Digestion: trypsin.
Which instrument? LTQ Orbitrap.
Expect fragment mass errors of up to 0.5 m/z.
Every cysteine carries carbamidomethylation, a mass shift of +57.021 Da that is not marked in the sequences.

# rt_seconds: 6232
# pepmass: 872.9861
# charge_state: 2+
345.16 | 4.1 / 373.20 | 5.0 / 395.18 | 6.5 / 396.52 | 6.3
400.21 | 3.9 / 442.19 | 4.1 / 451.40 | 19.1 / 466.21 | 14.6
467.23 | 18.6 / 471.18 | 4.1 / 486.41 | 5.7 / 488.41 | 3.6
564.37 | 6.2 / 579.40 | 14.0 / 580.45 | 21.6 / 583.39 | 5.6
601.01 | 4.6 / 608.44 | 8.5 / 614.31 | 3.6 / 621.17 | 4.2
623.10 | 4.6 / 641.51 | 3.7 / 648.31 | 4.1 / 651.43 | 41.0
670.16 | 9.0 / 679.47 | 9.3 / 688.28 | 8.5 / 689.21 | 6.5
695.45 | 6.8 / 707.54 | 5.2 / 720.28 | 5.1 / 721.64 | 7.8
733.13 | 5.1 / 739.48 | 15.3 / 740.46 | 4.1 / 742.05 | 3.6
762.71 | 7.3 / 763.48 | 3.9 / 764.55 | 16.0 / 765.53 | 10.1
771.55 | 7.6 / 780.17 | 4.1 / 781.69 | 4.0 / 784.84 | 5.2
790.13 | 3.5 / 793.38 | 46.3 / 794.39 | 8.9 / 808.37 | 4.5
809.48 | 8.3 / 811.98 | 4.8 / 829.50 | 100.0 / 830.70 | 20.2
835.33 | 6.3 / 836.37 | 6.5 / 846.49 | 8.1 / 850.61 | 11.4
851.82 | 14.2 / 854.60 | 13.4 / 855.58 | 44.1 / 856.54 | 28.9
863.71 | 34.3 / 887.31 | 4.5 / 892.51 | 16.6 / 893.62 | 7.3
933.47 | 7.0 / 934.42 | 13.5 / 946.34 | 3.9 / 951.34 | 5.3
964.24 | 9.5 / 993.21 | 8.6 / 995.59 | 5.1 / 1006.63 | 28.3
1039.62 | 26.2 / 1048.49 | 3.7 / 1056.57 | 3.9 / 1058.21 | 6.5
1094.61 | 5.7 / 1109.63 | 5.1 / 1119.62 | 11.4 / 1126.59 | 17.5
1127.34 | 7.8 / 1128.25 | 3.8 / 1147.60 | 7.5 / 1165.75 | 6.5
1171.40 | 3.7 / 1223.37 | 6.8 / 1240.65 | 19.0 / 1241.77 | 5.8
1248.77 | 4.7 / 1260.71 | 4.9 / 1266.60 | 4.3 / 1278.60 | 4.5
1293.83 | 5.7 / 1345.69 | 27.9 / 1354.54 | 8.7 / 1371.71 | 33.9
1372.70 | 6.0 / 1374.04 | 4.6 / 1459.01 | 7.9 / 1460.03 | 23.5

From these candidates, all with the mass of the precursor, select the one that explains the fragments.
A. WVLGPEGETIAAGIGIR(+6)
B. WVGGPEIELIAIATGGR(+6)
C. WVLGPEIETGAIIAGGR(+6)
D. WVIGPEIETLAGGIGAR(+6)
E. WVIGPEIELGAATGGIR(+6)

B. Matched b and y ions per candidate: 4 for A, 16 for B, 4 for C, 4 for D and 6 for E.

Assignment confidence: confident
Fragment annotation: 400.21 is b4, 467.23 is y5, 580.45 is y6, 608.44 is b6-H2O, 651.43 is y7, 739.48 is b7, 740.46 is b7 isotope, 764.55 is y8, 765.53 is y8 isotope, 863.71 is prec-H2O++, 1006.63 is y10, 1094.61 is b10, 1119.62 is y11, 1147.60 is b11-H2O, 1165.75 is b11, 1248.77 is y12, 1260.71 is b12-H2O, 1345.69 is y13